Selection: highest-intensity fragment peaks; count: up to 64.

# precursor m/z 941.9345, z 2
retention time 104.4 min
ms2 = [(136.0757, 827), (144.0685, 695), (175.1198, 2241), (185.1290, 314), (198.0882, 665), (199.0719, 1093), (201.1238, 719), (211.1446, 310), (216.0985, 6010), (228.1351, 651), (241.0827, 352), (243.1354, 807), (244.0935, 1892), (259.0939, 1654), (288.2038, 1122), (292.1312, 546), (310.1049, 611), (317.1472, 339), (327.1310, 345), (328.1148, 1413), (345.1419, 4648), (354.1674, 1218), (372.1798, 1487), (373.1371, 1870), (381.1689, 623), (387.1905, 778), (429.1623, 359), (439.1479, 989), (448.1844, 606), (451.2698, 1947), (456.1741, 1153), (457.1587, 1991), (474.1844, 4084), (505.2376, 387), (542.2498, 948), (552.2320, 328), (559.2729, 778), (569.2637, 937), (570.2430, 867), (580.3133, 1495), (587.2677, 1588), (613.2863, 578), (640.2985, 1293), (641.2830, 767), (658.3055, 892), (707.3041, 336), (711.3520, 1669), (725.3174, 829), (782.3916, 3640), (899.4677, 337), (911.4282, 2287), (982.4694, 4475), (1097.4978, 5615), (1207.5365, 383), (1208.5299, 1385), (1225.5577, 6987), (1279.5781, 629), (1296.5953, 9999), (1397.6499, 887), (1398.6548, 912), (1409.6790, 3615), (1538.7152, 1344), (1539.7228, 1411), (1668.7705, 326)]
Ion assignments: 175.12 y1 | 288.20 y2 | 451.27 y3 | 580.31 y4 | 711.35 y5 | 782.39 y6 | 911.43 y7 | 982.47 y8 | 1097.50 y9 | 1225.56 y10 | 613.29 y10++ | 1296.60 y11 | 1409.68 y12 | 1538.72 y13 | 216.10 b2 | 345.14 b3 | 474.18 b4 | 587.27 b5 | 658.31 b6 | 1207.54 y10-H2O | 1208.53 y10-NH3 | 1279.58 y11-NH3 | 198.09 b2-H2O | 199.07 b2-NH3 | 327.13 b3-H2O | 328.11 b3-NH3 | 456.17 b4-H2O | 457.16 b4-NH3 | 569.26 b5-H2O | 570.24 b5-NH3 | 640.30 b6-H2O | 641.28 b6-NH3 | 317.15 a3 | 559.27 a5 | 185.13 int(LA) | 241.08 int(EE-H2O) | 243.14 int(EL) | 244.09 int(NE) | 259.09 int(EE) | 354.17 int(EEL-H2O) | 372.18 int(EEL) | 373.14 int(NEE) | 136.08 imm. Y | 1539.72 y13 M+1
Ranked matches:
- TNEELAQDAEAMEYLR | 0.99
Calculated monoisotopic mass: 1881.8415 Da | Error: +6.9 ppm | Backbone bonds with an ion: 14 of 15 | Source protein: Uncharacterized protein (NEMVEDRAFT_v1g208016, A7S7J3) | Residues: 558-573 | Observed mass: 1881.854 Da | Residues whose order the peaks leave open: T1-N2

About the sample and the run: Source organism: Nematostella vectensis. Sample conditions: material: whole polyps (3 females pooled); strain: North Carolina population; treatment: control (20 °C, normal conditions). Cleavage enzyme: trypsin. Instrument: Q Exactive; fragmentation: HCD.